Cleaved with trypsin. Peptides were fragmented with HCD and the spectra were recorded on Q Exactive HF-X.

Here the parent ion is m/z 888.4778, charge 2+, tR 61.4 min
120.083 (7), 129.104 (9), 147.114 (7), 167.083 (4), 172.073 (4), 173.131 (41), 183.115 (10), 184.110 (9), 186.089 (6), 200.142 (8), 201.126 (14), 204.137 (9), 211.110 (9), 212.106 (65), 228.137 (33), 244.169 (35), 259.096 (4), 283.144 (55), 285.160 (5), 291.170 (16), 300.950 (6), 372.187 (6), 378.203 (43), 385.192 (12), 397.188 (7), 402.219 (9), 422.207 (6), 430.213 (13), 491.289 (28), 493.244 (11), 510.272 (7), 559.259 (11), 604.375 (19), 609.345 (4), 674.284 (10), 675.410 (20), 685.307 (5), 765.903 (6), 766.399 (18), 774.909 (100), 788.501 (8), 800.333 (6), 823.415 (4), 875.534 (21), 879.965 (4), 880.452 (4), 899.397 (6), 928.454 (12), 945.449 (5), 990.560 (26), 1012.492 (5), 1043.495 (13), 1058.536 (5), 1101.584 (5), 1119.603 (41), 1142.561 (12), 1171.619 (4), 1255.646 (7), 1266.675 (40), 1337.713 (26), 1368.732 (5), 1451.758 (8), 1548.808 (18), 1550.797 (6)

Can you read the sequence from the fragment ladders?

The neutral mass is 1774.941 Da for the 2+ precursor at m/z 888.4778.

y series, C-terminal residue first, counted from water plus a proton (19.018):
y1 147.114: +128.096 = K
y2 204.137: +57.023 = G
y3 291.170: +87.033 = S
y4 378.203: +87.033 = S
y5 491.289: +113.086 = L/I
y6 604.375: +113.086 = L/I
y7 675.410: +71.035 = A
y8 788.501: +113.091 = L/I
y9 875.534: +87.033 = S
y10 990.560: +115.026 = D
y11 1119.603: +129.043 = E
y12 1266.675: +147.072 = F
y13 1337.713: +71.038 = A
y14 1451.758: +114.045 = N
y15 1548.808: +97.050 = P
From the final y ion to the whole peptide (MH+): 227.14 = a mass that would fit A + R, or L/I + N, or Q + V

b fragments, read from the N-terminus, starting with one proton (1.007):
b2 228.137: +227.130 = a mass that would fit A + R, or L/I + N, or Q + V
b(n) 510.272: +282.135 = a stretch of undetermined residues

Putting the steps together: [227.130]PNAFEDSLALLSSGK. This is not a full sequence. Any L could be I.

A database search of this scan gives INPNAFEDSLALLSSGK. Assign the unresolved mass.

227.130 Da is IN, whose residues add up to 227.127.
Calculated mass 1774.910 Da; observed 1774.941 Da.

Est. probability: 99%
Annotation:
120.083  imm. F
129.104  y1-H2O
147.114  y1
173.131  internal-SL-CO
183.115  internal-SL-H2O
184.110  internal-NP-CO
186.089  internal-NA
200.142  a2
201.126  internal-SL
204.137  y2
211.110  b2-NH3
212.106  internal-NP
228.137  b2
283.144  internal-PNA
291.170  y3
378.203  y4
397.188  internal-NPNA
422.207  b4-NH3
430.213  internal-PNAF
491.289  y5
493.244  b5-NH3
510.272  b5
559.259  internal-PNAFE
604.375  y6
674.284  internal-PNAFED
675.410  y7
765.903  y15-H2O++
766.399  y15-NH3++
774.909  y15++
788.501  y8
823.415  y16-NH3++
875.534  y9
879.965  precursor-NH3++
990.560  y10
1101.584  y11-H2O
1119.603  y11
1266.675  y12
1337.713  y13
1451.758  y14
1548.808  y15